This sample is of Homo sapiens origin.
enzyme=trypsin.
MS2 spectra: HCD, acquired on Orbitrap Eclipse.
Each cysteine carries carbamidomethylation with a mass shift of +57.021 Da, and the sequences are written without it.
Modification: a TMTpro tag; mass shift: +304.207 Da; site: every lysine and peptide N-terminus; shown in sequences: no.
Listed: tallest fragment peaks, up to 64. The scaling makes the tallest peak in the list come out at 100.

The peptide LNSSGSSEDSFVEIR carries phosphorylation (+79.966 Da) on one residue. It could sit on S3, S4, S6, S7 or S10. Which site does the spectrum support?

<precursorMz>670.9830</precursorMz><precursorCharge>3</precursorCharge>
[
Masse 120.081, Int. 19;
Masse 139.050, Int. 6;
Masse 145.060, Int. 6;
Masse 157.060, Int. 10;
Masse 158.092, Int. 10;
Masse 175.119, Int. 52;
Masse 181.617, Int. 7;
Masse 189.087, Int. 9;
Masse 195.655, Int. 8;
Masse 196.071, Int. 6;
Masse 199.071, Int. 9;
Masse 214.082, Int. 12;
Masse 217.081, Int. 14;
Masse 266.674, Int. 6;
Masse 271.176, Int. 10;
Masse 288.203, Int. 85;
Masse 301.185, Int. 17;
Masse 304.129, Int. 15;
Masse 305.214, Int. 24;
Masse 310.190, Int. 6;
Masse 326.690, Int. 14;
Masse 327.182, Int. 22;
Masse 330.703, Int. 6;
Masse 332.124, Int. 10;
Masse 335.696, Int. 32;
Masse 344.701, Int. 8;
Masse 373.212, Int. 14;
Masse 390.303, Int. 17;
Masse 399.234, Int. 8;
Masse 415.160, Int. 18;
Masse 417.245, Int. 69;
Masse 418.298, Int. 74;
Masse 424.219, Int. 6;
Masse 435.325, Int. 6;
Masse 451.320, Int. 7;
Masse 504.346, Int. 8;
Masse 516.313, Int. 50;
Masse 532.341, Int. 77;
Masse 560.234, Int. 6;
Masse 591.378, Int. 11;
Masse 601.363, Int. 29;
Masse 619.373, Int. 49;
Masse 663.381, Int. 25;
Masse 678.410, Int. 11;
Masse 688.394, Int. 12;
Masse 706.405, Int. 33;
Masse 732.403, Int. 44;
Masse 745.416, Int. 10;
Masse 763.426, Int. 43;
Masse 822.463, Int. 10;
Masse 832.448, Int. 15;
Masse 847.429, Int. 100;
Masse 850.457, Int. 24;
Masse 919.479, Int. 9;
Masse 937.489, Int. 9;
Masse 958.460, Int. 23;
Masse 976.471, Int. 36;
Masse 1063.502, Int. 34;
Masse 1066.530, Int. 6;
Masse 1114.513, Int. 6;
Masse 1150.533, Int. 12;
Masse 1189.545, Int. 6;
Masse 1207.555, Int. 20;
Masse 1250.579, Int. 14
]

Putting the modification on S10 matches b7 at 937.489 and b8 at 1066.530; putting it on S7 does not. The ion evidence from b6 at 850.457, b7 at 937.489 and b8 at 1066.530 matches a modified S10 and not a modification on S6. Putting the modification on S10 matches b4 at 706.405, b5 at 763.426 and b6 at 850.457; putting it on S4 does not. Assigned site S10: LNSSGSSEDS(+79.97)FVEIR.

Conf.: very high, 99%
Peak annotations:
847.429: y7-H3PO4
288.203: y2
532.341: b2
418.298: b1
417.245: y3
175.119: y1
516.313: y4
619.373: b3
732.403: y6-H3PO4
763.426: b5
976.471: y8-H3PO4
1063.502: y9-H3PO4
706.405: b4
601.363: b3-H2O
663.381: y5
305.214: tag ion
850.457: b6
1207.555: y11-H3PO4
120.081: Imm-F
390.303: a1
832.448: b6-H2O
1250.579: b10-H3PO4
217.081: int SE
688.394: b4-H2O
1150.533: y10-H3PO4
678.410: a4
591.378: a3
271.176: y2-NH3
158.092: y1-NH3
745.416: b5-H2O
822.463: a6
937.489: b7
199.071: int SE-H2O
919.479: b7-H2O
189.087: int SE-CO
399.234: y3-H2O
504.346: a2
145.060: int SG
424.219: y7-H3PO4++
1066.530: b8